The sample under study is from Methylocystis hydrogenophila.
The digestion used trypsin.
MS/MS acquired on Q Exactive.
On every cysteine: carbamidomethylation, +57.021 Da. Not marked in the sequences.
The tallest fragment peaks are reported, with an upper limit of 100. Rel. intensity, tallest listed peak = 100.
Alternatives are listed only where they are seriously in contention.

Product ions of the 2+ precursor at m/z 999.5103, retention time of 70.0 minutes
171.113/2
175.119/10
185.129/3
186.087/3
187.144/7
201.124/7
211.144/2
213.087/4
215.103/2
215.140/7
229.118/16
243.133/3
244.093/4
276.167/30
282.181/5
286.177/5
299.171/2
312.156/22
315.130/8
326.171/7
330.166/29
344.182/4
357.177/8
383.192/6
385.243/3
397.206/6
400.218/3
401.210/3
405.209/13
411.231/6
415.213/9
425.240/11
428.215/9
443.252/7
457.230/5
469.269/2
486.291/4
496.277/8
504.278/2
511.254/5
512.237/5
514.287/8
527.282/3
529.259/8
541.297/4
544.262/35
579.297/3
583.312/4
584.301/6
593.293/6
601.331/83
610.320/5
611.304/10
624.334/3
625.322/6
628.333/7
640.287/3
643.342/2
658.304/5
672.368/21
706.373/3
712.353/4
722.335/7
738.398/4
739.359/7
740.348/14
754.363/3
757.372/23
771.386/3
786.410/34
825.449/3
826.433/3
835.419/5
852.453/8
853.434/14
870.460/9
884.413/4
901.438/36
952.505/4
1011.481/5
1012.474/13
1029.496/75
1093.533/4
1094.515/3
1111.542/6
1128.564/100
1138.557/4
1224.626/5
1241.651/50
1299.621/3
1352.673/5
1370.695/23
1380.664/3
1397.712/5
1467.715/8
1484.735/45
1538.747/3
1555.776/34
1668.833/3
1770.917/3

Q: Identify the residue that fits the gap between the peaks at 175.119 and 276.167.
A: Gap 101.048: threonine (T), residue mass 101.048.

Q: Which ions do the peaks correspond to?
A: 175.119 (y1+ +R) | 276.167 (y2+ +T) | 405.209 (y3+ +E) | 504.278 (y4+ +V) | 601.331 (y5+ +P) | 672.368 (y6+ +A) | 786.410 (y7+ +N) | 901.438 (y8+ +D) | 1029.496 (y9+ +Q) | 1128.564 (y10+ +V) | 1241.651 (y11+ +I) | 1370.695 (y12+ +E) | 1484.735 (y13+ +N) | 1555.776 (y14+ +A) | 229.118 (b2+ +VE) | 330.166 (b3+ +T) | 443.252 (b4+ +L) | 514.287 (b5+ +A) | 628.333 (b6+ +N) | 757.372 (b7+ +E) | 870.460 (b8+ +I) | 584.301 (y5-NH3+) | 884.413 (y8-NH3+) | 1011.481 (y9-H2O+) | 1012.474 (y9-NH3+) | 1111.542 (y10-NH3+) | 1224.626 (y11-NH3+) | 1352.673 (y12-H2O+) | 1467.715 (y13-NH3+) | 1538.747 (y14-NH3+) | 312.156 (b3-H2O+) | 425.240 (b4-H2O+) | 496.277 (b5-H2O+) | 610.320 (b6-H2O+) | 611.304 (b6-NH3+) | 739.359 (b7-H2O+) | 740.348 (b7-NH3+) | 852.453 (b8-H2O+) | 853.434 (b8-NH3+) | 952.505 (b9-NH3+) | 1380.664 (b13-NH3+) | 201.124 (a2+) | 486.291 (a5+) | 185.129 (internal-LA) | 186.087 (internal-AN) | 187.144 (internal-TL-CO) | 215.140 (internal-TL) | 243.133 (internal-EI) | 244.093 (internal-NE) | 286.177 (internal-TLA) | 299.171 (internal-LAN) | 315.130 (internal-ANE) | 326.171 (internal-PVE) | 344.182 (internal-ETL) | 357.177 (internal-NEI) | 397.206 (internal-APVE) | 400.218 (internal-TLAN) | 428.215 (internal-LANE)

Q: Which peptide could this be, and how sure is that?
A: {"VETLANEIVQDNAPVETR": "secure"}

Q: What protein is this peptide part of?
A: Alanine--tRNA ligase (alaS, A0A3G8M7W0, Methylocystis rosea), residues 612 to 629.

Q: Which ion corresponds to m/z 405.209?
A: The annotation at m/z 405.209 is y3+, which stands for the last 3 residues (ETR), charge 1+.

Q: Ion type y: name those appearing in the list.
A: y1, y2, y3, y4, y5, y6, y7, y8, y9, y10, y11, y12, y13 and y14.

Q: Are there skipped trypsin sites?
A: There are none.